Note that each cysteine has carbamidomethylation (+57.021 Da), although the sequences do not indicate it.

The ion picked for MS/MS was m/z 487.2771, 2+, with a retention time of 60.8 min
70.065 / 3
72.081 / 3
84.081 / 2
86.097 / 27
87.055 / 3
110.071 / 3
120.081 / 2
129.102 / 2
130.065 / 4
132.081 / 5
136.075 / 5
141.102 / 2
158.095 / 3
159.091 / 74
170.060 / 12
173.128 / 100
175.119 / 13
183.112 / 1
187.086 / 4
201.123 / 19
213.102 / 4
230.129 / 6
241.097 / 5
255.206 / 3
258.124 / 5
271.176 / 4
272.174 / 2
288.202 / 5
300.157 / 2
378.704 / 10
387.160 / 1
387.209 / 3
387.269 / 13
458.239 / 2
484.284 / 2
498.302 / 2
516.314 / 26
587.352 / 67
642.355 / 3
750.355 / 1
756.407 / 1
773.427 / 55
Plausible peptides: {"SLWAEVLR": "firm, 99%"}
Precursor mass error: +0.4 ppm; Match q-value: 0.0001; Neutral mass: 972.540 Da; Order not shown by the fragments: S1-L2
Assigned peaks: 175.119 y1, 288.202 y2, 387.269 y3, 516.314 y4, 587.352 y5, 773.427 y6, 201.123 b2, 458.239 b4, 158.095 y1-NH3, 271.176 y2-NH3, 498.302 y4-H2O, 756.407 y6-NH3, 378.704 y6-NH3 2+, 183.112 b2-H2O, 173.128 a2, 230.129 internal WA-CO, 258.124 internal WA, 300.157 internal AEV, 72.081 imm(V), 86.097 imm(L/I), 159.091 imm(W)

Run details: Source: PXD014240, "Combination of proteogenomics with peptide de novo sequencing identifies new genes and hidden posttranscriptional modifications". The sample derives from Sordaria macrospora. Recorded for this sample: strain: R19027 (wild type); genotype: wild type; genome: PRJNA391581; material: mycelium; time: 7 days; medium: BMM liquid medium; method: trypsin digestion, pH 8. Protease: trypsin.